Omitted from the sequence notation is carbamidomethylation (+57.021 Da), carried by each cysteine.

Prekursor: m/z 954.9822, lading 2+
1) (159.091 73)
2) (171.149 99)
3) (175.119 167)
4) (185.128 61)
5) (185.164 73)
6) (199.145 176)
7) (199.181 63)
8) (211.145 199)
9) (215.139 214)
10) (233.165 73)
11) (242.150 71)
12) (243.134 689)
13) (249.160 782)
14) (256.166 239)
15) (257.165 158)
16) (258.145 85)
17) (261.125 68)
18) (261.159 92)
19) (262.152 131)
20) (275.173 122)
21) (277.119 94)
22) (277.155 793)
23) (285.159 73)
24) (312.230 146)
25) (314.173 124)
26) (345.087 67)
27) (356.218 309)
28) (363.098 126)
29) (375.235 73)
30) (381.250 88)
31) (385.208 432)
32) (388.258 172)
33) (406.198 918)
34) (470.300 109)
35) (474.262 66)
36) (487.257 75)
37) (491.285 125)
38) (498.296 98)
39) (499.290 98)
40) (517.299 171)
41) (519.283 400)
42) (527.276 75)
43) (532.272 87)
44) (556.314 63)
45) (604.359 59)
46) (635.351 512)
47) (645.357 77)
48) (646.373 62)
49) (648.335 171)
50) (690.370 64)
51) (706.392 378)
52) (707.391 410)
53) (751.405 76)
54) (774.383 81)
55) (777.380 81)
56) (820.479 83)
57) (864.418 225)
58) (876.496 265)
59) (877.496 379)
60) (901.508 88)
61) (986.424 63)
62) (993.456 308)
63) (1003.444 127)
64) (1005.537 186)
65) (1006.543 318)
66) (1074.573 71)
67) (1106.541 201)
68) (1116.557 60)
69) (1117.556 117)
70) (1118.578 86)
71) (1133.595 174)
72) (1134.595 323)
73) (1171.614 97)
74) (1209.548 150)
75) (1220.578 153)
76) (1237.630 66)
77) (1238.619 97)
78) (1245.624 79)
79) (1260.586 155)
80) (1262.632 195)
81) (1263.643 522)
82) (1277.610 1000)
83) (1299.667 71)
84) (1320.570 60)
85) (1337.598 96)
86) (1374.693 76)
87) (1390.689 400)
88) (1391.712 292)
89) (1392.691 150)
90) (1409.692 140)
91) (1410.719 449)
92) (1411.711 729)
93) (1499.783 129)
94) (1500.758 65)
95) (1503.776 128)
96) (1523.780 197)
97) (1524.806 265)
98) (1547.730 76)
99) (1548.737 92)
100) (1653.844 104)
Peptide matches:
#1 YLELIGNLESEMELQK [90%]
Elemental formula: C84H137N19O29S
Calculated mass: 1907.9550 Da
Intensity explained: 36%
Cleavages seen: 13 of 15
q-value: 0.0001
Order taken from the database: Y1-L2, Q15-K16
What each peak is:
275.173  y2
388.258  y3
517.299  y4
648.335  y5
777.380  y6
864.418  y7
993.456  y8
1106.541  y9
1220.578  y10
1277.610  y11
1390.689  y12
1503.776  y13
277.155  b2
406.198  b3
519.283  b4
1392.691  b12
258.145  y2-NH3
499.290  y4-H2O
1260.586  y11-NH3
249.160  a2
491.285  a4
285.159  int. IGN
356.218  int. LEL
Further peaks fit a co-eluting peptide: AALELFEQEGLAPYLSR (2+), giving y1 175.119, b3 256.166, y2 262.152, y3 375.235, b4 385.208, b5 498.296, y5 635.351, y6 706.392, y8 876.496, y9 1005.537, y10 1133.595, y11 1262.632

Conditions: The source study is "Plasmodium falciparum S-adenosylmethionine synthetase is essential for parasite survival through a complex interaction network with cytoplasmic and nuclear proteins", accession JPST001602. Protein digestion was performed with trypsin. Ion dissociation was performed by HCD.